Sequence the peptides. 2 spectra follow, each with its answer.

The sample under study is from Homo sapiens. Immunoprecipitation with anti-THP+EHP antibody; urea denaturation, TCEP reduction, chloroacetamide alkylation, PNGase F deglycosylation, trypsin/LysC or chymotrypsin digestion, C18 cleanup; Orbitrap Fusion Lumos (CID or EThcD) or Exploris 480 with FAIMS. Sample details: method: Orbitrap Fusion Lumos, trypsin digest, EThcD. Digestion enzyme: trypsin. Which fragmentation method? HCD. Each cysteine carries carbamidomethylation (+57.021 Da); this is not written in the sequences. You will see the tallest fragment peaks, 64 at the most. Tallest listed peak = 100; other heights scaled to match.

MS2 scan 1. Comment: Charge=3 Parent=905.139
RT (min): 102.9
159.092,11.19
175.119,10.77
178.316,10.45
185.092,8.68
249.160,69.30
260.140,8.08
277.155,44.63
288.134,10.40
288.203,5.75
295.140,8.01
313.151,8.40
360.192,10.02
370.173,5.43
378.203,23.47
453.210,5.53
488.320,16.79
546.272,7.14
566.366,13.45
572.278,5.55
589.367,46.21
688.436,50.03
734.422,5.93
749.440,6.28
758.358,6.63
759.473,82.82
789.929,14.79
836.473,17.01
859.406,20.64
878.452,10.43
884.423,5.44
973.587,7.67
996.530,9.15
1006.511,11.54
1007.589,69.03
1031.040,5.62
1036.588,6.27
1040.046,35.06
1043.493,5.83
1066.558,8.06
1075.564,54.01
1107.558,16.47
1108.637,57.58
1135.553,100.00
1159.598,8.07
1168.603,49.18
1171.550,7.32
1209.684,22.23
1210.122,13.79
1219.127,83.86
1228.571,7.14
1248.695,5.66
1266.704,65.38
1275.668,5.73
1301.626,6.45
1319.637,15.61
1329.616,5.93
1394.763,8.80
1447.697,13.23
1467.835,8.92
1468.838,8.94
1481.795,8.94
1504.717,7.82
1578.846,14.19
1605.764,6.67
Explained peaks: 175.119: y1 +R, 288.203: y2 +L, 488.320: y4 +SI, 589.367: y5 +T, 688.436: y6 +V, 759.473: y7 +A, 1007.589: y9 +TF, 1108.637: y10 +T, 1209.684: y11 +T, 1266.704: y12 +G, 1394.763: y13 +Q, 1481.795: y14 +S, 1578.846: y15 +P, 789.929: y15(2+), 996.530: y18(2+) +RQE, 1040.046: y19(2+) +S, 1075.564: y20(2+) +A, 1168.603: y21(2+) +W, 1219.127: y22(2+) +T, 1275.668: y23(2+) +L, 277.155: b2 +YL, 378.203: b3 +T, 878.452: b7, 1006.511: b8 +Q, 1135.553: b9 +E, 1319.637: b11 +PS, 1447.697: b12 +Q, 1504.717: b13 +G, 1605.764: b14 +T, 1248.695: y12-H2O, 1031.040: y19-H2O(2+), 1066.558: y20-H2O(2+), 1159.598: y21-H2O(2+), 1210.122: y22-H2O(2+), 360.192: b3-H2O, 546.272: b4-H2O, 1301.626: b11-H2O, 249.160: a2, 1107.558: a9, 185.092: PS internal, 260.140: TW-CO internal, 288.134: TW internal, 295.140: PSQ-H2O internal, 313.151: PSQ internal, 370.173: PSQG internal, 159.092: W immonium
Top hit: YLTWASRQEPSQGTTTFAVTSILR (0.99)
Calculated mass: 2712.3871 Da; Protein: Immunoglobulin heavy constant alpha 1 (IGHA1, P01876); Order taken from the database: T16-F17, S21-I22

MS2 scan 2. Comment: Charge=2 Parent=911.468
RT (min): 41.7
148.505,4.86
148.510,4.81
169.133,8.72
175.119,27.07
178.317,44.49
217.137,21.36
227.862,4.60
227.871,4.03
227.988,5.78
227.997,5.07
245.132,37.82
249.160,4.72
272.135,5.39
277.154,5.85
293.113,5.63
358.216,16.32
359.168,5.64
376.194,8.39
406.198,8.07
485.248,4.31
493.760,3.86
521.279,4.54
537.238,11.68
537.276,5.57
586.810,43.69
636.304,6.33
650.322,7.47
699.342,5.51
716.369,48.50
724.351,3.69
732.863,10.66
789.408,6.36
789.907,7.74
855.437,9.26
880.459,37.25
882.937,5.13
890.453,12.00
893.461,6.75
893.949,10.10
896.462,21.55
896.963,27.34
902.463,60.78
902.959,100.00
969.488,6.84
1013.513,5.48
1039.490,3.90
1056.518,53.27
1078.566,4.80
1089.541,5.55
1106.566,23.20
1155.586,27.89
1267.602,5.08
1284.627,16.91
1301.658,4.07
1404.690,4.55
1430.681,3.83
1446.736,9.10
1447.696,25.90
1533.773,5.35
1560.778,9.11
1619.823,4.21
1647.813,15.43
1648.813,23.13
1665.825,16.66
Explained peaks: 175.119: y1 +R, 376.194: y3 +SN, 716.369: y7, 493.760: y9(2+) +NR, 537.276: y10(2+) +S, 586.810: y11(2+) +V, 1301.658: y12 +E, 732.863: y13(2+) +Y, 789.408: y14(2+) +I, 245.132: b2 +LM, 358.216: b3 +I, 521.279: b4 +Y, 650.322: b5 +E, 1106.566: b9, 1446.736: b13, 1533.773: b14 +S, 1647.813: b15 +N, 272.135: y2-NH3, 359.168: y3-NH3, 699.342: y7-NH3, 855.437: y8-NH3, 969.488: y9-NH3, 485.248: y9-NH3(2+), 1056.518: y10-NH3, 1155.586: y11-NH3, 1284.627: y12-NH3, 1447.696: y13-NH3, 724.351: y13-NH3(2+), 1560.778: y14-NH3, 1089.541: b9-NH3, 217.137: a2, 1078.566: a9, 1619.823: a15, 902.463: precursor-H2O(2+), 902.959: precursor-NH3(2+), 249.160: IY-CO internal, 277.154: IY internal, 293.113: YE internal, 406.198: IYE internal, 537.238: MIYE internal, 789.907: y14(2+) M+1, 1648.813: b15 M+1
Top hit: LMIYEVSNRPSGVSNR (0.99)
Calculated mass: 1820.9203 Da; Protein: Immunoglobulin lambda variable 2-14 (IGLV2-14, P01704); Order taken from the database: L1-M2, N8-R9, P10-V13